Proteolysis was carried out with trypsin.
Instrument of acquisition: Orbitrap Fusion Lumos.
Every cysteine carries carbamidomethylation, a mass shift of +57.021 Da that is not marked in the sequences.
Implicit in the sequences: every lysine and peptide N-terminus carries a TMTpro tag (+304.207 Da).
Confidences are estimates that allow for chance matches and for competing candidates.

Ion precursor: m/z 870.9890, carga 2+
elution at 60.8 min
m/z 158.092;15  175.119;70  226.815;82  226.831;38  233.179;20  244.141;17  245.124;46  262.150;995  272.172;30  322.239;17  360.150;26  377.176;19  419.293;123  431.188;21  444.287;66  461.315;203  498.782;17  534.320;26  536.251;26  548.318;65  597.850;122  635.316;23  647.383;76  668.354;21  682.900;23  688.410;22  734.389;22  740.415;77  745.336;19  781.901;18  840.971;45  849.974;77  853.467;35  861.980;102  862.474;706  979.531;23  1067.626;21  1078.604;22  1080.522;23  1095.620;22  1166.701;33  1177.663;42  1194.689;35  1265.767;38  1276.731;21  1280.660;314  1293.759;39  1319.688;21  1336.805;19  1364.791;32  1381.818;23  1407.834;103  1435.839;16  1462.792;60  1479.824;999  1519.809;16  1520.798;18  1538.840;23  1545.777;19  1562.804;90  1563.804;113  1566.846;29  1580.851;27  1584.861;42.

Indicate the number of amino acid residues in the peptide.
12 amino acid residues.

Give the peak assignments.
175.12 y1 +R, 262.15 y2 +S, 377.18 y3 +D, 1280.66 y11, 461.32 b1 +R, 1095.62 b6, 548.32 b6^2, 1194.69 b7 +V, 597.85 b7^2, 1293.76 b8 +V, 647.38 b8^2, 1364.79 b9 +A, 682.90 b9^2, 1479.82 b10 +D, 740.42 b10^2, 1566.85 b11 +S, 158.09 y1-NH3, 244.14 y2-H2O, 245.12 y2-NH3, 360.15 y3-NH3, 431.19 y4-NH3, 688.41 b3-NH3, 979.53 b5-NH3, 1078.60 b6-NH3, 1177.66 b7-NH3, 1276.73 b8-NH3, 1462.79 b10-NH3, 1067.63 a6, 1166.70 a7, 1265.77 a8, 1336.81 a9, 861.98 p-H2O^2, 862.47 p-NH3^2, 536.25 int(PFYQ), 635.32 int(PFYQV), 734.39 int(PFYQVV)

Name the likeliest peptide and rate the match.
  RPFYQVVVADSR 0.99

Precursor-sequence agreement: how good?
Against the calculated m/z of 870.9894, the error is -0.5 ppm.

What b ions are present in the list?
b1, b6, b7, b8, b9, b10 and b11.